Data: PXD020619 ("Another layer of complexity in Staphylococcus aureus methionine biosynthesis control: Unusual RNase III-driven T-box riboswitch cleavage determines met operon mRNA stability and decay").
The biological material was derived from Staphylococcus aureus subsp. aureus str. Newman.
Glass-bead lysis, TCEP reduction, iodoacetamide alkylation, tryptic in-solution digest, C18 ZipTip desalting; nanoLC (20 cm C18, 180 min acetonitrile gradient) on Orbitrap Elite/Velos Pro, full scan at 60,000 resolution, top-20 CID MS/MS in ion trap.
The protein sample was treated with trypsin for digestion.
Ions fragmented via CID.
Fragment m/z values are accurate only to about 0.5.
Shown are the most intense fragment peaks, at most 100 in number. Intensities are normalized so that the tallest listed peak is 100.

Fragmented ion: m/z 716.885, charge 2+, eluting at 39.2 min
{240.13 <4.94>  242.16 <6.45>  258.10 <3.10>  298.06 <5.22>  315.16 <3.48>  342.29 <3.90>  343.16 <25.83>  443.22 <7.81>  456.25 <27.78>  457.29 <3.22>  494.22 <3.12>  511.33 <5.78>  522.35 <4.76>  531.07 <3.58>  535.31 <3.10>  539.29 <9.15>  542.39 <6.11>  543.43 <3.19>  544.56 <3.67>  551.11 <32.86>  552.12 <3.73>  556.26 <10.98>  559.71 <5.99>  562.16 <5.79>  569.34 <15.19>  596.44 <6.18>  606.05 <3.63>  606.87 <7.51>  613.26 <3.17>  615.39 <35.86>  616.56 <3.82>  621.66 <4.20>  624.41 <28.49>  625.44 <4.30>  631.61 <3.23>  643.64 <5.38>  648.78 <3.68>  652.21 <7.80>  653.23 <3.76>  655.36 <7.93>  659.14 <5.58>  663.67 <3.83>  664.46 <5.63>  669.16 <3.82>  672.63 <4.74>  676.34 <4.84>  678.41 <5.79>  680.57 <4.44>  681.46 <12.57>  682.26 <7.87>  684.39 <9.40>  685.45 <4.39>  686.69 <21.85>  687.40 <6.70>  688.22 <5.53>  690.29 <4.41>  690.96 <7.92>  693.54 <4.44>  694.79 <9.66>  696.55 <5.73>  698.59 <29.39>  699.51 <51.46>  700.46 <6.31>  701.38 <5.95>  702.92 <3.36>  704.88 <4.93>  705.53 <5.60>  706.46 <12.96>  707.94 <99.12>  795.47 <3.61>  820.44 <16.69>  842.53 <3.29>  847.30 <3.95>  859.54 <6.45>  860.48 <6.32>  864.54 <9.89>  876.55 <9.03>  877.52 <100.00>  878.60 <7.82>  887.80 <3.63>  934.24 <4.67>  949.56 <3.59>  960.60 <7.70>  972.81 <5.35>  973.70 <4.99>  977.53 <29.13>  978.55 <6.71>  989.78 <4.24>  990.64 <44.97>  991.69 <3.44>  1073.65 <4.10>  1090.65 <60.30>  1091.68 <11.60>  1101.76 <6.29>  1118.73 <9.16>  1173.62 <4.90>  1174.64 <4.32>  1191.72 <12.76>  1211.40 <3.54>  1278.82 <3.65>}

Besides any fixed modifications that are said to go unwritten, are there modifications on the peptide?
Yes, the peptide is modified: a heavy SILAC label on K13.

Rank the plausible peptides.
1. ANEQLGNHIITSK[Label:13C(6)15N(2)]	0.99

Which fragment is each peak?
| m/z | ion |
|---|---|
| 242.16 | y2 |
| 298.06 | b3-NH3 |
| 315.16 | b3 |
| 343.16 | y3 |
| 443.22 | b4 |
| 456.25 | y4 |
| 457.29 | y4 M+1 |
| 539.29 | b5-NH3 |
| 551.11 | y10-H2O++ |
| 556.26 | b5 |
| 569.34 | y5 |
| 613.26 | b6 |
| 615.39 | y11-H2O++ |
| 624.41 | y11++ |
| 681.46 | y12++ |
| 706.46 | y6 |
| 707.94 | precursor-H2O++ |
| 820.44 | y7 |
| 847.30 | b8-NH3 |
| 859.54 | y8-H2O |
| 864.54 | b8 |
| 877.52 | y8 |
| 878.60 | y8 M+1 |
| 977.53 | b9 |
| 978.55 | b9 M+1 |
| 990.64 | y9 |
| 991.69 | y9 M+1 |
| 1073.65 | b10-NH3 |
| 1090.65 | b10 |
| 1091.68 | b10 M+1 |
| 1118.73 | y10 |
| 1173.62 | b11-H2O |
| 1191.72 | b11 |